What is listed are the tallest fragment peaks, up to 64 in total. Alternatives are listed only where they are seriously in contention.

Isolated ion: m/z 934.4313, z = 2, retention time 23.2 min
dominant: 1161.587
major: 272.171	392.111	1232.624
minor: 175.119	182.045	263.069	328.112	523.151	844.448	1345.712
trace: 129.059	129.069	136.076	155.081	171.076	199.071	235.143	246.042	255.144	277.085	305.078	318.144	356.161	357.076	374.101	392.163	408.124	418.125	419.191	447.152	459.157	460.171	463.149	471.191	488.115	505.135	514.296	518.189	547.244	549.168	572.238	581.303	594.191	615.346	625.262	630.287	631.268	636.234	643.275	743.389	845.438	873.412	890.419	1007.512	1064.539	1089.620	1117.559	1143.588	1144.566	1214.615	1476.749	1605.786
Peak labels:
ion	m/z
y1 +R	175.119
y2 +P	272.171
y4 +LE	514.296
y5 +T	615.346
y7 +TQ	844.448
y8 +Y	1007.512
y9 +G	1064.539
y10 +P	1161.587
y11 +A	1232.624
y12 +L	1345.712
y13 +M	1476.749
y14 +E	1605.786
b2 +DM[+15.9949]	263.069
b3 +E	392.111
b4 +M	523.151
b5 +L	636.234
y2-17	255.144
y10-17	1144.566
y11-18	1214.615
b2-64	199.071
b3-64	328.112
b3-18	374.101
b4-64	459.157
b5-64	572.238
b6-64	643.275
PG internal	155.081
M[+15.9949]E internal	277.085
PGY internal	318.144
M[+15.9949]EM internal	408.124
PGYT internal	419.191
immonium Y	136.076
Peptide candidates:
1) DM[+15.9949]EMLAPGYTQTLEPR (secure)
Molecular formula: C79H126N20O28S2; Matched intensity: 82%; Bond coverage: 12 of 15

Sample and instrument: Peptides were generated by digestion with trypsin. Which fragmentation method? HCD.